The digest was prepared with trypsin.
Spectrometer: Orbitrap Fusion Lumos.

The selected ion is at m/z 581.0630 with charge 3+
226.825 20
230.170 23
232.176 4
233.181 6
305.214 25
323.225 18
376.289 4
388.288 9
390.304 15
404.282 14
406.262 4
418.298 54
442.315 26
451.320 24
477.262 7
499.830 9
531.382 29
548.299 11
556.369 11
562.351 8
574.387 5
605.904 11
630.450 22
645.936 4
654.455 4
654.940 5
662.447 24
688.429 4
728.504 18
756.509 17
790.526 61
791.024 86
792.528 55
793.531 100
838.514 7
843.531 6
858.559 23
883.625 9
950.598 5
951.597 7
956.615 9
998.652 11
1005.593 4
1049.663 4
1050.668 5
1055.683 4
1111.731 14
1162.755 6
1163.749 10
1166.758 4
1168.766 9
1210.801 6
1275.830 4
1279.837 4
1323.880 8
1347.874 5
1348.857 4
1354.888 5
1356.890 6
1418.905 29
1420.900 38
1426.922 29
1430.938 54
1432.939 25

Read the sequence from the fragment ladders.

Precursor neutral mass is 1740.167 Da (m/z 581.0630, charge state 3+).

y-ion series, C-terminus onward, starting at 19.018 (water plus a proton):
y1 451.320: +432.302 = K(+304.21)
y2 883.625: +432.305 = K(+304.21)
y3 998.652: +115.027 = D
y4 1111.731: +113.079 = L/I
y5 1210.801: +99.070 = V
y6 1323.880: +113.079 = L/I
The gap from the last y ion to the whole peptide (MH+) is 417.29, which corresponds to L/I with the terminal +304.21

From a start of one proton (1.007), the b ions read from the N-terminal end:
b1 418.298: +417.291 = L/I with the terminal +304.21
b2 531.382: +113.084 = L/I
b3 630.450: +99.068 = V
b5 858.559: +228.109 = perhaps D + L/I, or E + V, or M + P (order unknown)
End of the b ladder to MH+ - H2O: 864.60 = a mass that would fit K(+304.21) + K(+304.21)

Peptide matched to the spectrum: [TMTpro]-ILVIDK[TMTpro]K[TMTpro], computed mass 1740.169 Da. The steps do not tell L from I, so the letters chosen there are not shown by the ladders.

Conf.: near certain, 99%
Annotated peaks: 451.320 [y1+ +K[TMTpro]], 883.625 [y2+ +K[TMTpro]], 442.315 [y2++], 998.652 [y3+ +D], 499.830 [y3++], 1111.731 [y4+ +I], 556.369 [y4++], 1210.801 [y5+ +V], 605.904 [y5++], 1323.880 [y6+ +L], 662.447 [y6++], 418.298 [b1+ +[TMTpro]-I], 531.382 [b2+ +L], 630.450 [b3+ +V], 858.559 [b5+ +ID], 645.936 [b6++ +K[TMTpro]], 390.304 [a1+], 305.214 [intact tag]